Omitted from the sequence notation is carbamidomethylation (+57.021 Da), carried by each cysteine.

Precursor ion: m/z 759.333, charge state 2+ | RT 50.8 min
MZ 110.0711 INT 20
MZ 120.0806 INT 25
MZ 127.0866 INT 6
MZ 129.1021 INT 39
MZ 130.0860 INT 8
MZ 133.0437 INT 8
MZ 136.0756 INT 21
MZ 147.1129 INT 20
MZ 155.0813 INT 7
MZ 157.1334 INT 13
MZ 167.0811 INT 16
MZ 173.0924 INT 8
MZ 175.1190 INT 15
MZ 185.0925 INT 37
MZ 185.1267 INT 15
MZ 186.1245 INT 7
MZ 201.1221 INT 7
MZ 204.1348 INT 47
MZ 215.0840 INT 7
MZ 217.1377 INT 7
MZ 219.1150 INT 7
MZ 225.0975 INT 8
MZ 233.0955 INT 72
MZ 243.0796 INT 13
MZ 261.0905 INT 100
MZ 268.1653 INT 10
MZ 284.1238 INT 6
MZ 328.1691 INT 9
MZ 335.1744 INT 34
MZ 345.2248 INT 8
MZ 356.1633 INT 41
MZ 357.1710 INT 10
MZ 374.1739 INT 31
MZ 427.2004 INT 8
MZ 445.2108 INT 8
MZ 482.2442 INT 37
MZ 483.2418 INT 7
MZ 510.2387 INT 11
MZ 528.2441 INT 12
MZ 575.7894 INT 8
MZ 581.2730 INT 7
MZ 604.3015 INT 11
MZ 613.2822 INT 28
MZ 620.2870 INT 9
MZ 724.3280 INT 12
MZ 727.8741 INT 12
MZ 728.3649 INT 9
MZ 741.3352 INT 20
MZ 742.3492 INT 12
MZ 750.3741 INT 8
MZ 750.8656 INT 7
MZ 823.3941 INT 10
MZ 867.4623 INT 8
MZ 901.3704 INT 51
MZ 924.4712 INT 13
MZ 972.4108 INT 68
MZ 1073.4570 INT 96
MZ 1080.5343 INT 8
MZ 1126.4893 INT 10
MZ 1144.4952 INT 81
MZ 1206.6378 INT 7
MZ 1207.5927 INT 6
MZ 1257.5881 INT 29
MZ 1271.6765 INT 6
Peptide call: EMLATACQMFMGK (confidence 99%)
Calculated mass: 1516.6546 Da
Backbone bonds with an ion: 11 of 12
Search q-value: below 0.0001
From protein: Flotillin (flot1b, A0A8D3CFD5)
Neutral mass: 1516.651 Da
Annotation:
MZ 110.0711 INT 20 (unassigned)
MZ 120.0806 INT 25 (imm F)
MZ 127.0866 INT 6 (unassigned)
MZ 129.1021 INT 39 (y1-H2O)
MZ 130.0860 INT 8 (y1-NH3)
MZ 133.0437 INT 8 (imm C(cam))
MZ 136.0756 INT 21 (unassigned)
MZ 147.1129 INT 20 (y1)
MZ 155.0813 INT 7 (AT-H2O internal)
MZ 157.1334 INT 13 (LA-CO internal)
MZ 167.0811 INT 16 (unassigned)
MZ 173.0924 INT 8 (AT internal)
MZ 175.1190 INT 15 (unassigned)
MZ 185.0925 INT 37 (unassigned)
MZ 185.1267 INT 15 (LA internal)
MZ 186.1245 INT 7 (y2-H2O)
MZ 201.1221 INT 7 (unassigned)
MZ 204.1348 INT 47 (y2)
MZ 215.0840 INT 7 (unassigned)
MZ 217.1377 INT 7 (unassigned)
MZ 219.1150 INT 7 (unassigned)
MZ 225.0975 INT 8 (unassigned)
MZ 233.0955 INT 72 (a2)
MZ 243.0796 INT 13 (b2-H2O)
MZ 261.0905 INT 100 (b2)
MZ 268.1653 INT 10 (unassigned)
MZ 284.1238 INT 6 (unassigned)
MZ 328.1691 INT 9 (unassigned)
MZ 335.1744 INT 34 (y3)
MZ 345.2248 INT 8 (unassigned)
MZ 356.1633 INT 41 (b3-H2O)
MZ 357.1710 INT 10 (unassigned)
MZ 374.1739 INT 31 (b3)
MZ 427.2004 INT 8 (b4-H2O)
MZ 445.2108 INT 8 (b4)
MZ 482.2442 INT 37 (y4)
MZ 483.2418 INT 7 (unassigned)
MZ 510.2387 INT 11 (unassigned)
MZ 528.2441 INT 12 (b5-H2O)
MZ 575.7894 INT 8 (unassigned)
MZ 581.2730 INT 7 (unassigned)
MZ 604.3015 INT 11 (unassigned)
MZ 613.2822 INT 28 (y5)
MZ 620.2870 INT 9 (y11-H2O^2)
MZ 724.3280 INT 12 (unassigned)
MZ 727.8741 INT 12 (unassigned)
MZ 728.3649 INT 9 (unassigned)
MZ 741.3352 INT 20 (y6)
MZ 742.3492 INT 12 (unassigned)
MZ 750.3741 INT 8 (unassigned)
MZ 750.8656 INT 7 (unassigned)
MZ 823.3941 INT 10 (unassigned)
MZ 867.4623 INT 8 (unassigned)
MZ 901.3704 INT 51 (y7)
MZ 924.4712 INT 13 (unassigned)
MZ 972.4108 INT 68 (y8)
MZ 1073.4570 INT 96 (y9)
MZ 1080.5343 INT 8 (unassigned)
MZ 1126.4893 INT 10 (y10-H2O)
MZ 1144.4952 INT 81 (y10)
MZ 1206.6378 INT 7 (unassigned)
MZ 1207.5927 INT 6 (unassigned)
MZ 1257.5881 INT 29 (y11)
MZ 1271.6765 INT 6 (unassigned)

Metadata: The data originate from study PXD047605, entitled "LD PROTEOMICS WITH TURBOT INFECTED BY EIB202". The sample derives from Scophthalmus maximus. The sample: material: liver lipid droplets; time: 48 hours post-injection; treatment: PBS injection (control). Enzyme used for proteolysis: trypsin. Instrument: Q Exactive HF (fragmentation by HCD).